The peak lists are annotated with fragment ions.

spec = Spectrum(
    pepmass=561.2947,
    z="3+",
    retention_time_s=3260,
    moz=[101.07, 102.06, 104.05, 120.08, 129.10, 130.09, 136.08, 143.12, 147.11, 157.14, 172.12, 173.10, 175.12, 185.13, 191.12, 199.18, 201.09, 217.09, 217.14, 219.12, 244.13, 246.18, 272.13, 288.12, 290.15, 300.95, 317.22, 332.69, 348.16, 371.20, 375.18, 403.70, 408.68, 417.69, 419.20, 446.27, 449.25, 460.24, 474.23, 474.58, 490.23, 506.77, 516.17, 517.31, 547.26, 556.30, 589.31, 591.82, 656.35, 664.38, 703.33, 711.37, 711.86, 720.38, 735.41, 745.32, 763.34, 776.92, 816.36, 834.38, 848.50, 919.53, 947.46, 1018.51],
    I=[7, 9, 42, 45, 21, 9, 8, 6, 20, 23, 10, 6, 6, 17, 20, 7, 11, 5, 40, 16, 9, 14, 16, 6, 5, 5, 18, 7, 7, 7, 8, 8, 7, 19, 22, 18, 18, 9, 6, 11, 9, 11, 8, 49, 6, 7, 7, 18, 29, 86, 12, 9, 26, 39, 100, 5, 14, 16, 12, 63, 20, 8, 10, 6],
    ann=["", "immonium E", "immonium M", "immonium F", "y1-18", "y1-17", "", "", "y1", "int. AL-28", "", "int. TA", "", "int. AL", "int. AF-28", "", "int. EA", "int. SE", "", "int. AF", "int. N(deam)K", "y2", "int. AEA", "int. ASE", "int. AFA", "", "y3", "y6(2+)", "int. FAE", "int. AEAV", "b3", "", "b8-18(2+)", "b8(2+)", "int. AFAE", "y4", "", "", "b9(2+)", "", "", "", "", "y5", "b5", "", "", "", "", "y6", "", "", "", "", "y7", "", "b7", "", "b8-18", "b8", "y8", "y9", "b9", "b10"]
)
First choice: MN(deam)KTASEALAFAEAVK
Match confidence: 0.98
Other candidates: none
Modifications: deamidation on N2
Molecular formula: C73H120N18O25S
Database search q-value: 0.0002
Protein: Triosephosphate isomerase (tpiA, A0A2R7ZY68)
Position in protein: 12-27
Neutral mass: 1680.862 Da
Order not fixed by the main ion series: M1-K3, T4-A5, S6-E7

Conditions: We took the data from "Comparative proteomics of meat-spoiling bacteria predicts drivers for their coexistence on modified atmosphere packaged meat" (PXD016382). Recorded for this sample: material: bacterial cells; medium: meat simulation medium; time: exponential growth phase. Proteins were cut into peptides with trypsin. The peptide ions were fragmented by HCD; the mass spectrometer was Q Exactive HF-X.